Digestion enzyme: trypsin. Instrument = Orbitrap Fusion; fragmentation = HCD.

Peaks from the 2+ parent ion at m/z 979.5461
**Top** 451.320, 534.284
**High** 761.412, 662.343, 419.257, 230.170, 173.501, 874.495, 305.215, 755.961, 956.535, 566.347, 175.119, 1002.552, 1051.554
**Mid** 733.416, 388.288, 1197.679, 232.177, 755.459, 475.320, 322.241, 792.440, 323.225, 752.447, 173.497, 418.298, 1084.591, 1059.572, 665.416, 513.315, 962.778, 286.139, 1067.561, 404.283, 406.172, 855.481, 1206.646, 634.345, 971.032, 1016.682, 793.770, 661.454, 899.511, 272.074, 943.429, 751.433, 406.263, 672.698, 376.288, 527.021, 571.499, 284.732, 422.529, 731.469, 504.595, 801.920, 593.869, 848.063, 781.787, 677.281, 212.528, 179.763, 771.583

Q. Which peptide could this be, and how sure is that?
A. (tmtpro)-NDQVLQGFSVDK(tmtpro) (0.99)

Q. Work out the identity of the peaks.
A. whole tag = 305.215 | b1 = 419.257 | y1 = 451.320 | b2 = 534.284 | y2 = 566.347 | a3 = 634.345 | b3 = 662.343 | y3 = 665.416 | a4 = 733.416 | y4 = 752.447 | b4 = 761.412 | b5 = 874.495 | y5 = 899.511 | y6 = 956.535 | parent-NH3(2+) = 971.032 | b6 = 1002.552 | b7 = 1059.572 | y7-NH3 = 1067.561 | y7 = 1084.591 | y8 = 1197.679 | b8 = 1206.646

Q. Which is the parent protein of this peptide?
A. E3 ubiquitin-protein ligase (Ubr3, D4A7F0), residues 1341 to 1352; the same sequence is also encoded elsewhere (other genes: 1).

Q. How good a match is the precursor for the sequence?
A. The error is +0.5 ppm relative to the theoretical m/z of 979.5456.